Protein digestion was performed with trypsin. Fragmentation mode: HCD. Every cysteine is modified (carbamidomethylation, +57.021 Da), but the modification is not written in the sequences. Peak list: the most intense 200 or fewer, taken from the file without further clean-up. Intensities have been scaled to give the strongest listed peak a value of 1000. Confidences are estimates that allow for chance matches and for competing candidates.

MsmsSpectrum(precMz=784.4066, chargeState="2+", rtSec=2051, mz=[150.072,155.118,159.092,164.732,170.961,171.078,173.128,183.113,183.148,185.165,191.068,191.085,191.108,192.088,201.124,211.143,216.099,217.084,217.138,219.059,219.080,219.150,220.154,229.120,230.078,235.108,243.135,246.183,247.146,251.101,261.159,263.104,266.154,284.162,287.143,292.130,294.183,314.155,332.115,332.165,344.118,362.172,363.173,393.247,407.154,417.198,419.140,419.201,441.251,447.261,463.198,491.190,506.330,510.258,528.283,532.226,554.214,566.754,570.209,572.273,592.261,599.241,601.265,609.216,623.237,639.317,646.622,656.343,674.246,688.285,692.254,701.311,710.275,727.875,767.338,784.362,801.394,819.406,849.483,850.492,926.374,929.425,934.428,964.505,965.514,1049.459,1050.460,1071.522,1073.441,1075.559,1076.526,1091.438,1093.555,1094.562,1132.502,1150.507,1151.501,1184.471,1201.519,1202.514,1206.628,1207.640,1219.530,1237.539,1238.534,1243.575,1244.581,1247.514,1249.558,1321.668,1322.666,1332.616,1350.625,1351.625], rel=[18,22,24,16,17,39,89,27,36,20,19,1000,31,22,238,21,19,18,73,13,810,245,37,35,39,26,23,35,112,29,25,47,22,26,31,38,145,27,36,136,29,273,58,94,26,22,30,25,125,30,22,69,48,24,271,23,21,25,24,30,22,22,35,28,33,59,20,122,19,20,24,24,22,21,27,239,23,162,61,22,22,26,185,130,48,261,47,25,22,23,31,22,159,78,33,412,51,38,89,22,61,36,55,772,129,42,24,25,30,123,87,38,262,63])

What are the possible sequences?
VFDIEDSQQIFVK
Estimated confidence: 99%

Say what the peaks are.
y2+	246.183
y3+	393.247
y4+	506.330
y7+	849.483
y8+	964.505
y9+	1093.555
y10+	1206.628
y11+	1321.668
b2+	247.146
b3+	362.172
b8+	934.428
y9-H2O+	1075.559
y9-NH3+	1076.526
b6-H2O+	701.311
a2+	219.150
a2+ iso1	220.154
b3+ iso1	363.173
y7+ iso1	850.492
y8+ iso1	965.514
y9+ iso1	1094.562
y10+ iso1	1207.640
y11+ iso1	1322.666
Another precursor seems to contribute: SMLSTDDYQSFFK, charge 2, m/z 784.85; its peaks: b2+ 219.080, y2+ 294.183, b3+ 332.165, y3+ 441.251, y4+ 528.283, y5+ 656.343, y6+ 819.406, y8+ 1049.459, y9+ 1150.507, y10+ 1237.539, y11+ 1350.625